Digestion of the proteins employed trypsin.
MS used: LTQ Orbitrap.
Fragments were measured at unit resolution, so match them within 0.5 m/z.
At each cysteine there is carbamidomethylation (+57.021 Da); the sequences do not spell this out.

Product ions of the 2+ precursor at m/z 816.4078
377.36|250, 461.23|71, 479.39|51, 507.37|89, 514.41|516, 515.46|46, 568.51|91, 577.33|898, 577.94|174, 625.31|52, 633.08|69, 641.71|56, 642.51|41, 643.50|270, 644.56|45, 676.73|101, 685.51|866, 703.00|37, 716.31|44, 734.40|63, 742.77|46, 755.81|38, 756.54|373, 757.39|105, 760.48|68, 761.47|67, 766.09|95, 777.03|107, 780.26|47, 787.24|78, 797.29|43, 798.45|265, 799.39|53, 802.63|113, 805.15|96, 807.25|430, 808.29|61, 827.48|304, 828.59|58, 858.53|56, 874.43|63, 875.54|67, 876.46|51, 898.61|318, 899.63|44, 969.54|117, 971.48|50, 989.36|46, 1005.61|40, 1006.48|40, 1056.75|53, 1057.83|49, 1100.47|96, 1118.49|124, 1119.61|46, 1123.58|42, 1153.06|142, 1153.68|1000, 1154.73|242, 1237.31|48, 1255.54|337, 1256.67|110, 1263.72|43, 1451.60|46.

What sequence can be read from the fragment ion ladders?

The precursor has m/z 816.4078 and charge 2+, which gives a neutral mass of 1630.801 Da.

y series (read from the C-terminus; start 19.018, water plus a proton):
y? 377.36: +358.34 = a gap, not read here
y? 514.41: +137.05 = H
y? 643.50: +129.09 = E
y? 756.54: +113.04 = L/I
y? 827.48: +70.94 = A
y? 898.61: +71.13 = A
y? 969.54: +70.93 = A
y? 1056.75: +87.21 = S
y? 1153.68: +96.93 = P
Final y -> MH+: 478.13 = a gap, not read here

Reading the b ions from the N-terminus, with a proton (1.007) as the start:
b? 479.39: +478.38 = a gap, not read here
b? 734.40: +255.01 = a gap that fits R + V (order open)
b? 805.15: +70.75 = A
b? 989.36: +184.21 = a gap that fits A + L/I, or P + S (order open)
b? 1118.49: +129.13 = E
b? 1255.54: +137.05 = H
b? 1451.60: +196.06 = a gap that fits P + V (order open)
(MH+ - H2O) less the final b ion: 162.20 = a gap, not read here

Reading, N- to C-terminus: <478.38>PSAAALEH<196.06><162.20> (unresolved stretches are given as masses). Each L may be isoleucine.

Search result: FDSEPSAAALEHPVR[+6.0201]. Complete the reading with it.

Gap 478.38 -> FDSE (478.170)
Gap 196.06 -> PV (196.121)
Gap 162.20 -> R[+6.0201] (162.121)
Peptide mass: 1630.805 Da (calculated).

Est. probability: 99%
Peaks accounted for:
ion	m/z
y3	377.36
b4-H2O	461.23
b4	479.39
y4	514.41
y4+i	515.46
y11-H2O²⁺	568.51
y11²⁺	577.33
y5-H2O	625.31
y5	643.50
y5+i	644.56
y13-H2O²⁺ or b13²⁺	676.73
y13²⁺	685.51
b7-H2O	716.31
b7	734.40
y6	756.54
y6+i	757.39
b8-H2O	787.24
b8	805.15
precursor-H2O²⁺	807.25
y7	827.48
y7+i	828.59
b9-H2O	858.53
y8	898.61
y8+i	899.63
y9	969.54
b10-H2O	971.48
b10	989.36
y10	1056.75
b11-H2O	1100.47
b11	1118.49
b11+i	1119.61
y11	1153.68
y11+i	1154.73
b12	1255.54
b12+i	1256.67
b14	1451.60